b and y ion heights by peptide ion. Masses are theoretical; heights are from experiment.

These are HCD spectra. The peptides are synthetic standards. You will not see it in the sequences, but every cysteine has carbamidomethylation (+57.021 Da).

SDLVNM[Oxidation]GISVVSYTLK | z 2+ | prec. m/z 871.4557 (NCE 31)
147.113 0.090 y1,
203.066 0.110 b2,
260.197 0.090 y2,
316.150 1.000 b3,
361.245 0.200 y3,
415.219 0.140 b4,
524.308 0.120 y4,
529.262 0.050 b5,
607.328 0.030 y11++,
611.340 0.450 y5,
664.350 0.100 y12++,
676.297 0.080 b6,
710.408 0.300 y6,
713.884 0.030 y13++,
733.319 0.030 b7,
770.426 0.010 y14++,
809.477 0.120 y7,
846.403 0.050 b8,
896.509 0.790 y8,
933.435 0.020 b9,
1009.593 0.130 y9,
1032.503 0.020 b10,
1066.614 0.610 y10,
1131.571 0.020 b11,
1213.650 0.180 y11,
1327.693 0.430 y12,
1426.761 0.050 y13

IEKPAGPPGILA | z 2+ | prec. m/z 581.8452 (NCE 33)
203.139 1.000 y2,
243.134 0.270 b2,
316.223 0.010 y3,
347.200 0.080 b7++,
371.229 0.040 b3,
395.727 0.030 b8++,
424.237 0.300 b9++,
468.282 0.010 b4,
470.297 0.080 y5,
480.779 0.210 b10++,
525.303 0.020 y11++,
537.321 0.030 b11++,
539.319 0.050 b5,
567.350 0.200 y6,
596.340 0.090 b6,
624.372 0.070 y7,
693.393 0.050 b7,
792.461 0.190 y9,
847.467 0.570 b9,
920.556 0.180 y10,
960.551 0.650 b10,
1049.599 0.060 y11

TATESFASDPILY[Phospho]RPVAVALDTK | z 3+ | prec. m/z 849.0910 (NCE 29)
147.113 0.060 y1,
173.092 0.290 b2,
248.160 0.310 y2,
274.140 0.130 b3,
363.187 0.080 y3,
403.182 0.060 b4,
476.271 0.050 y4,
490.214 0.070 b5,
547.309 0.100 y5,
637.283 0.040 b6,
646.377 0.050 y6,
656.837 0.040 y11++,
708.320 0.040 b7,
713.379 0.060 y12++,
717.414 0.070 y7,
818.447 1.000 y14++,
875.961 0.220 y15++,
913.535 0.060 y9,
919.477 0.590 y16++,
954.995 0.690 y17++,
1028.529 0.410 y18++,
1069.636 0.020 y10,
1072.045 0.560 y19++,
1136.567 0.120 y20++,
1187.091 0.140 y21++

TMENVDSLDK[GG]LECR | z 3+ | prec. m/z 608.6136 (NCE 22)
175.119 0.020 y1,
233.095 0.190 b2,
335.150 0.050 y2,
362.138 0.050 b3,
410.211 0.030 y5++,
464.192 0.100 y3,
467.724 0.040 y6++,
476.181 0.020 b4,
524.266 0.020 y7++,
567.782 0.050 y8++,
575.249 0.060 b5,
577.276 0.090 y4,
624.282 0.010 b10++,
625.296 0.120 y9++,
674.830 0.080 y10++,
690.276 0.020 b6,
731.851 0.210 y11++,
777.308 0.010 b7,
796.373 1.000 y12++,
819.414 0.030 y5,
861.893 0.100 y13++,
934.441 0.050 y6,
1047.525 0.020 y7,
1134.557 0.020 y8,
1249.584 0.040 y9

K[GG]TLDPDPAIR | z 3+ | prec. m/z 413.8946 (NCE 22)
175.119 0.040 y1,
228.650 0.480 y4++,
286.656 0.020 b4++,
288.203 0.030 y2,
334.690 0.120 y6++,
335.182 0.060 b5++,
344.193 0.050 b2,
359.240 0.090 y3,
392.203 0.020 y7++,
392.695 0.050 b6++,
456.293 1.000 y4,
571.320 0.040 y5,
572.304 0.630 b4,
668.373 0.050 y6,
669.357 0.060 b5,
784.384 0.150 b6

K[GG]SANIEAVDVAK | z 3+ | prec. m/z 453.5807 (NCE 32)
147.113 0.230 y1,
218.150 0.340 y2,
266.160 0.030 y5++,
317.218 0.240 y3,
330.177 0.090 b2,
379.196 0.010 b6++,
401.214 0.180 b3,
432.245 0.500 y4,
515.257 0.790 b4,
531.314 0.320 y5,
602.351 1.000 y6,
628.341 0.550 b5,
731.393 0.320 y7,
757.384 0.080 b6,
828.421 0.030 b7,
844.477 0.030 y8

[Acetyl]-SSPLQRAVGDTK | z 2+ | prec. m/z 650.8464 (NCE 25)
147.113 0.120 y1,
248.160 1.000 y2,
314.135 0.020 b3,
363.187 0.030 y3,
420.209 0.170 y4,
437.741 0.010 y8++,
519.277 0.030 y5,
542.809 0.270 y10++,
586.325 0.140 y11++,
590.314 0.040 y6,
711.378 0.020 b6,
782.416 0.030 b7,
874.474 0.030 y8,
881.484 0.150 b8,
938.505 0.040 b9,
1053.532 0.850 b10,
1084.611 0.040 y10,
1154.580 0.100 b11

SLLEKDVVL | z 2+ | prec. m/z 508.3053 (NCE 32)
132.102 0.690 y1,
201.123 0.610 b2,
231.170 0.180 y2,
314.207 0.130 b3,
443.250 0.110 b4,
573.361 0.130 y5,
686.372 0.560 b6,
702.403 0.200 y6,
785.440 1.000 b7,
815.487 0.270 y7,
884.509 0.220 b8

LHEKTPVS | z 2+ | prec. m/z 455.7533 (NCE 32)
106.050 0.120 y1,
205.118 0.060 y2,
251.150 1.000 b2,
302.171 0.510 y3,
305.171 0.030 b5++,
353.698 0.490 b6++,
399.211 0.970 y7++,
403.232 0.320 b7++,
508.288 0.140 b4,
531.314 0.090 y5,
609.336 0.340 b5,
660.356 0.260 y6,
706.388 0.030 b6,
797.415 0.060 y7,
805.457 0.020 b7

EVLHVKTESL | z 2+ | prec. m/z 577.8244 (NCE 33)
110.071 0.385 imm(H),
132.102 0.349 y1,
219.134 0.711 y2,
229.118 0.723 b2,
342.202 0.048 b3,
348.177 0.024 y3,
404.240 0.036 b7++,
407.227 1.000 y7++,
449.224 0.072 y4,
463.769 0.626 y8++,
468.761 0.072 b8++,
479.261 0.458 b4,
512.277 0.229 b9++,
513.303 0.108 y9++,
577.319 0.759 y5,
578.330 0.771 b5,
676.388 0.650 y6,
706.425 0.072 b6,
807.472 0.060 b7,
813.446 0.639 y7,
926.531 0.253 y8,
936.515 0.120 b8,
1023.547 0.060 b9